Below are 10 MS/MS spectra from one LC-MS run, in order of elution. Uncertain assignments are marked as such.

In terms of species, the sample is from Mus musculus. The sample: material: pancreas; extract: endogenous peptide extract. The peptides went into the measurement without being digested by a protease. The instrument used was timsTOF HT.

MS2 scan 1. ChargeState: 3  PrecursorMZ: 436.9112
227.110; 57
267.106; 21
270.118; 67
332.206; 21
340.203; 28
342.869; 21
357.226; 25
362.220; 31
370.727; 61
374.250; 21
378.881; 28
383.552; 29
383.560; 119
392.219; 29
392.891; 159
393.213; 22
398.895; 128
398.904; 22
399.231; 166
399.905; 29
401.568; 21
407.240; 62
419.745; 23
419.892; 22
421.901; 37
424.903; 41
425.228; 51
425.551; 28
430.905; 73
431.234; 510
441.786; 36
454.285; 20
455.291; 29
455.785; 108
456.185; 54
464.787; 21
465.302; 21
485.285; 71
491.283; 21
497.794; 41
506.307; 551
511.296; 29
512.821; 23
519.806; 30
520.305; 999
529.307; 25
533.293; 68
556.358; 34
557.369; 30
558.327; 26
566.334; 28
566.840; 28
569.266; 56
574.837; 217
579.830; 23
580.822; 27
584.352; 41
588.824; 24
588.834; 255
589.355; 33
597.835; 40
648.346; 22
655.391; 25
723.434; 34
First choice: SRIQVRLGEHN, probability 0.99
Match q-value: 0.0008
Fragment matches: 270.118: y2 +HN, 456.185: y4 +GE, 569.266: y5 +L, 533.293: y9^2, 357.226: b3 +SRI, 485.285: b4 +Q, 584.352: b5 +V, 370.727: b6^2 +R, 455.785: b8^2 +LG, 520.305: b9^2 +E, 588.834: b10^2 +H, 227.110: b2-NH3, 340.203: b3-NH3, 566.334: b5-H2O, 723.434: b6-NH3, 362.220: b6-NH3^2, 511.296: b9-H2O^2, 579.830: b10-H2O^2, 556.358: a5, 430.905: p-H2O^3, 431.234: p-NH3^3

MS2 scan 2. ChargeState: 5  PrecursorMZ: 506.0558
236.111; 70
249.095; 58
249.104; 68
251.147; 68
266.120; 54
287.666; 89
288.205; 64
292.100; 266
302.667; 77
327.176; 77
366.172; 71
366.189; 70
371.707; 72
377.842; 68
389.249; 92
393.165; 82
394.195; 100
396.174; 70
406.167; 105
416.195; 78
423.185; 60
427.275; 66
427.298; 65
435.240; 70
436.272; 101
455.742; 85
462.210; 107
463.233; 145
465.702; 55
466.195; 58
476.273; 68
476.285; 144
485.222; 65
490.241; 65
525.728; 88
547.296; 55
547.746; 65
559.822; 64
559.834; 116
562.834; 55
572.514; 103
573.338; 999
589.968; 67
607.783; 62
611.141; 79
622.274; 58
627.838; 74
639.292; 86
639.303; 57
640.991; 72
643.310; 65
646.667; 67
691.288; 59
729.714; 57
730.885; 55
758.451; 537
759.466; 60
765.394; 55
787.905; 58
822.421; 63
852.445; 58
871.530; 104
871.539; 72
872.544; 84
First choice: M[Oxidation]NPVEHPFGGGNHQHIGKPSTIR, probability 0.65; alternatively MNPVEHPFGGGNHQH[Oxidation]IGKPSTIR, probability 0.10; alternatively MNPVEHPFGGGNH[Oxidation]QHIGKPSTIR, probability 0.10
The site of the modification is ambiguous.
Protein's organism: Mus musculus
Fragment matches, assuming the first: 288.205: y2 +IR, 389.249: y3 +T, 476.285: y4 +S, 573.338: y5 +P, 758.451: y7 +GK, 871.539: y8 +I, 436.272: y8^2, 559.822: y10-H2O^2, 416.195: int(PFGGG), 463.233: int(PVEH)

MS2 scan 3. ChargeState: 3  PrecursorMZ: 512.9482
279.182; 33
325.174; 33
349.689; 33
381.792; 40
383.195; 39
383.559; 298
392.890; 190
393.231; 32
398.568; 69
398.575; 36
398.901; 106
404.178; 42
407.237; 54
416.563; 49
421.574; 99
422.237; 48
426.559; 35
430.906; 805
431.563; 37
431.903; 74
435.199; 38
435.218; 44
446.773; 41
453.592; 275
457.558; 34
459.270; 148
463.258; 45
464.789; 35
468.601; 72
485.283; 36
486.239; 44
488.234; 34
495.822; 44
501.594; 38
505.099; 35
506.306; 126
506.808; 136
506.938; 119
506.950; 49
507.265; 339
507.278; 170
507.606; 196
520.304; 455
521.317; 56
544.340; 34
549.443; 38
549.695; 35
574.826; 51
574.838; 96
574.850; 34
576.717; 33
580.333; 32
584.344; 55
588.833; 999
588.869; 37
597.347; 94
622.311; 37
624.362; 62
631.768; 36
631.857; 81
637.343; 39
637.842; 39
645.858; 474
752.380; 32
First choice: SRIQVRLGEHNID, probability 0.90
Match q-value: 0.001
Fragment matches: 431.903: y11^3, 485.283: b4, 520.304: b9^2, 588.833: b10^2 +H, 645.858: b11^2 +N, 446.773: b8-H2O^2, 637.343: b11-NH3^2, 506.938: p-H2O^3, 507.278: p-H2O^3 M+1, 637.842: b11-NH3^2 M+1

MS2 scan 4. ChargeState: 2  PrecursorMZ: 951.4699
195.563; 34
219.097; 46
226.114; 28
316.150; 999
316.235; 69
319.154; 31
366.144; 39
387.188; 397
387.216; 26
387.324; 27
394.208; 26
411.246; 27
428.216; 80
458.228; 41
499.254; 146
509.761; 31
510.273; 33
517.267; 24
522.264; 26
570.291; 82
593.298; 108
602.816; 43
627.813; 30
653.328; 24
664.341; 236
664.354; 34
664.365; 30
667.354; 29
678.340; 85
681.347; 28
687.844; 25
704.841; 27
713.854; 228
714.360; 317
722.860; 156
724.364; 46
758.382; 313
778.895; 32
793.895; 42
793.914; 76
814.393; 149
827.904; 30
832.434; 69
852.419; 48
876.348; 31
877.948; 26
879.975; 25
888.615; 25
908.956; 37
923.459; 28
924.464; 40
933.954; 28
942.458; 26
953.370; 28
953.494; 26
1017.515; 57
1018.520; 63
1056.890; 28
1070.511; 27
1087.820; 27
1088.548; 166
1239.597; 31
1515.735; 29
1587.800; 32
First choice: GPAPAAGAAPAGGAAPSTAAAPAE, probability 0.90
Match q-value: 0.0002
Protein's organism: Mus musculus
Fragment matches: 219.097: y2 +AE, 316.150: y3 +P, 387.188: y4 +A, 458.228: y5 +A, 814.393: y9, 1070.511: y13, 394.208: b5, 522.264: b7 +AG, 593.298: b8 +A, 664.341: b9 +A, 832.434: b11 +PA, 1017.515: b14 +GGA, 1088.548: b15 +A, 1515.735: b20, 942.458: p-H2O^2, 428.216: int(PSTAA), 499.254: int(PSTAAA), 1018.520: b14 M+1

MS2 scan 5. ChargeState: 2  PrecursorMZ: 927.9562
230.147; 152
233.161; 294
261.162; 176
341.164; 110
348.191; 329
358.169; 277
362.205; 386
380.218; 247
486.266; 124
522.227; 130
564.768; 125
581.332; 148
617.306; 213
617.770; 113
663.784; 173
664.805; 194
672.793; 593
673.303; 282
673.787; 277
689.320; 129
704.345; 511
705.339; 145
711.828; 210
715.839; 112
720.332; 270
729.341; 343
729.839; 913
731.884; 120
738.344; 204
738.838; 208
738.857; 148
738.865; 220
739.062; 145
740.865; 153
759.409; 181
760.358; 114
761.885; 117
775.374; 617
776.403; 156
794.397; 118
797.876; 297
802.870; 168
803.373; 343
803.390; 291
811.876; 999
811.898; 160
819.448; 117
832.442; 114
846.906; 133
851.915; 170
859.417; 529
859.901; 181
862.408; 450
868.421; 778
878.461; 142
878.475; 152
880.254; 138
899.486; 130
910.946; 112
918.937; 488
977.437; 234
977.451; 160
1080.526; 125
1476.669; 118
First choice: GAQTKMSASDPNSSIFLT, probability 0.99
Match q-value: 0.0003
Protein's organism: Mus musculus
Fragment matches: 380.218: y3 +FLT, 878.461: y8, 1080.526: y10 +SD, 358.169: b4, 486.266: b5 +K, 617.306: b6 +M, 704.345: b7 +S, 775.374: b8 +A, 862.408: b9 +S, 977.437: b10 +D, 738.344: b15^2, 811.876: b16^2 +F, 868.421: b17^2 +L, 362.205: y3-H2O, 672.793: b14-H2O^2, 729.341: b15-H2O^2, 802.870: b16-H2O^2, 803.373: b16-NH3^2, 859.417: b17-H2O^2, 859.901: b17-NH3^2, 918.937: p-H2O^2, 230.147: int(TK), 261.162: int(IF), 348.191: int(SIF)

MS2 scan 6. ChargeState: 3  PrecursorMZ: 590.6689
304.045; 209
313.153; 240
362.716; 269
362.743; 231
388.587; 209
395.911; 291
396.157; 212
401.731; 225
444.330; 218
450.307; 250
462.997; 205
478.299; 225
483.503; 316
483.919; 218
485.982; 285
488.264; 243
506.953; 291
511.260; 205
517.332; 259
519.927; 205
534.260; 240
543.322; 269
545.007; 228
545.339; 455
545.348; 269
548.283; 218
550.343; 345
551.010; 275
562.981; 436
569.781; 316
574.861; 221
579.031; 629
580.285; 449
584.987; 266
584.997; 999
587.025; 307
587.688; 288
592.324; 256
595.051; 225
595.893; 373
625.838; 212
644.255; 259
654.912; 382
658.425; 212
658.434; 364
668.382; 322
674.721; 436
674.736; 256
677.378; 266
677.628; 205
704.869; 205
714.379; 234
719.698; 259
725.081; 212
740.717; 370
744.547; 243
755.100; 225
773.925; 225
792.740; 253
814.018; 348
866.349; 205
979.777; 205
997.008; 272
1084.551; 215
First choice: RNDEELNKLLGRVTI, probability 0.90
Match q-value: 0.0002
Fragment matches: 545.339: y5, 658.425: y6 +L, 450.307: y8^2 +KL, 644.255: b5, 548.283: b9-NH3^2, 584.987: p-NH3^3

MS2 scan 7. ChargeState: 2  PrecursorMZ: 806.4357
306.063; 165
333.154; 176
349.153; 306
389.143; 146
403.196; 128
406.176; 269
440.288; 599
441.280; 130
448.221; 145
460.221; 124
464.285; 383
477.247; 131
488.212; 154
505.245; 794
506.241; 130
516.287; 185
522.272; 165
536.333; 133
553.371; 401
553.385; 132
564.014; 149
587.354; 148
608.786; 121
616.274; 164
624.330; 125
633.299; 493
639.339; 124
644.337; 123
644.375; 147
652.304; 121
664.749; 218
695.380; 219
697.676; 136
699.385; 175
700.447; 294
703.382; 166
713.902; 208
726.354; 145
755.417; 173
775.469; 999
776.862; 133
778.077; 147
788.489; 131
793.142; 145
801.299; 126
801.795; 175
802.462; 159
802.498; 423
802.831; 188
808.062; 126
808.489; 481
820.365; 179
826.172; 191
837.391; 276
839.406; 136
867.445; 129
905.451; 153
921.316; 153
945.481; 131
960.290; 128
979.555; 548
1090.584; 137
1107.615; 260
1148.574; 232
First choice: GQYGVQGFPTIKIFG, probability 0.99
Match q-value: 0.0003
Protein's organism: Mus musculus
Fragment matches: 464.285: y4, 775.469: y7 +PTI, 979.555: y9 +GF, 1107.615: y10 +Q, 713.902: y13^2 +YGV, 349.153: b3 +GQY, 406.176: b4 +G, 505.245: b5 +V, 633.299: b6 +Q, 837.391: b8 +GF, 1148.574: b11 +PTI, 695.380: b13^2 +KI, 1090.584: y10-NH3, 389.143: b4-NH3, 488.212: b5-NH3, 616.274: b6-NH3, 820.365: b8-NH3, 477.247: a5, 333.154: int(QGF), 403.196: int(GFPT), 440.288: int(PTIK), 448.221: int(QYGV), 553.371: int(PTIKI)

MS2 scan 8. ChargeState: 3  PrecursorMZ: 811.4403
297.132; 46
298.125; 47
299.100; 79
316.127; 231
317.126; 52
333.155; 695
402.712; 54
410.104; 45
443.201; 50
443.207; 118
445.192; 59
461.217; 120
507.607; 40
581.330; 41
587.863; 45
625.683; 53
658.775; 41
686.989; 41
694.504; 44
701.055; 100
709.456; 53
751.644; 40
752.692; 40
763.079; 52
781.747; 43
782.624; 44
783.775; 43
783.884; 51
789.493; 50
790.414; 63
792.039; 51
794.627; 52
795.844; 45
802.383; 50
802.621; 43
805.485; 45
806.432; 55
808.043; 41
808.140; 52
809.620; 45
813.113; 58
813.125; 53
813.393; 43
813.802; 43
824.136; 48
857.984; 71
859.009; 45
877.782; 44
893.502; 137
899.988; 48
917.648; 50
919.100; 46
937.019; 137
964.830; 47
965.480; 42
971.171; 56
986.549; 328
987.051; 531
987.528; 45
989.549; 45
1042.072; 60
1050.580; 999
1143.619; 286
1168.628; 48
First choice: PTSVTLKPMEIRTFLASVQWQ, probability 0.90
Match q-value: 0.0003
Protein's organism: Mus musculus
Fragment matches: 333.155: y2 +WQ, 461.217: y3 +Q, 857.984: b15^2, 893.502: b16^2 +A, 937.019: b17^2 +S, 986.549: b18^2 +V, 1050.580: b19^2 +Q, 1143.619: b20^2 +W, 316.127: y2-NH3, 443.207: y3-H2O, 581.330: b6-H2O, 1042.072: b19-NH3^2, 987.051: b18^2 M+1

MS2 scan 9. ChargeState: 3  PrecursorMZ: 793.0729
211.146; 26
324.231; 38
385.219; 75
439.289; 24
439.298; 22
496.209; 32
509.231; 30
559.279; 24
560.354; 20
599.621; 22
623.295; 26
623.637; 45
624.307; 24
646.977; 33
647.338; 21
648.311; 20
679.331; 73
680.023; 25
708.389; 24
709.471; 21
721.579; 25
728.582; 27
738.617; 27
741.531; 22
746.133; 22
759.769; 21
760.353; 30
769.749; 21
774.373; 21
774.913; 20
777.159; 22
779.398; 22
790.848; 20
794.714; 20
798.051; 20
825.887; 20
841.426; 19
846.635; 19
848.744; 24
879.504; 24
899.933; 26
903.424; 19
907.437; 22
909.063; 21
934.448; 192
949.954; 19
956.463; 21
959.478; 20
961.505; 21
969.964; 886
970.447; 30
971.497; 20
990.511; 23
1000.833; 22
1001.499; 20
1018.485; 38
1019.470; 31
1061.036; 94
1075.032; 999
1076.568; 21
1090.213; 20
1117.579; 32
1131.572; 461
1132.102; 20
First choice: RLDPSDADFVDVIHTDAAPLIP, probability 0.90
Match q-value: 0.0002
Protein's organism: Mus musculus
Fragment matches: 439.289: y4, 385.219: b3 +RLD, 509.231: b9^2, 841.426: b15^2, 934.448: b17^2 +DA, 969.964: b18^2 +A, 1018.485: b19^2 +P, 1075.032: b20^2 +L, 1131.572: b21^2 +I, 211.146: y2-H2O

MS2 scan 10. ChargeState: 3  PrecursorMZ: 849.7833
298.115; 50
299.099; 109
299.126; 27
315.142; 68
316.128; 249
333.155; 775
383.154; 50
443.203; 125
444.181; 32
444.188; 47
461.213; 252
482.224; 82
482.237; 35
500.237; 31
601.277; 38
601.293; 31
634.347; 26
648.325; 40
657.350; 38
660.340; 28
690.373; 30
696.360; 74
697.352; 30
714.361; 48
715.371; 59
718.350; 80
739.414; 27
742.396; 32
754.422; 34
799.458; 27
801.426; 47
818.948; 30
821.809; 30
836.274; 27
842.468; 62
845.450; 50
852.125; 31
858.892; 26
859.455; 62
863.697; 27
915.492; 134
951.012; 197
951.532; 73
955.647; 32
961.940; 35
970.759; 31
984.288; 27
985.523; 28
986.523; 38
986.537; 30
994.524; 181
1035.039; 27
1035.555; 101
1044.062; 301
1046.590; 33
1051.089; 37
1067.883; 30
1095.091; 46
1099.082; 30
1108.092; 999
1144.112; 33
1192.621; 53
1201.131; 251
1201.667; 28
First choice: DPTSVTLKPMEIRTFLASVQWQ, probability 0.90
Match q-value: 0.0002
Protein's organism: Mus musculus
Fragment matches: 333.155: y2 +WQ, 461.213: y3 +Q, 718.350: y6 +ASV, 500.237: b5, 601.277: b6 +T, 714.361: b7 +L, 842.468: b8 +K, 915.492: b16^2, 951.012: b17^2 +A, 994.524: b18^2 +S, 1044.062: b19^2 +V, 1108.092: b20^2 +Q, 1201.131: b21^2 +W, 315.142: y2-H2O, 316.128: y2-NH3, 443.203: y3-H2O, 444.188: y3-NH3, 383.154: b4-H2O, 482.224: b5-H2O, 696.360: b7-H2O, 648.325: b12-NH3^2, 985.523: b18-H2O^2, 1035.555: b19-NH3^2, 1099.082: b20-H2O^2, 1192.621: b21-NH3^2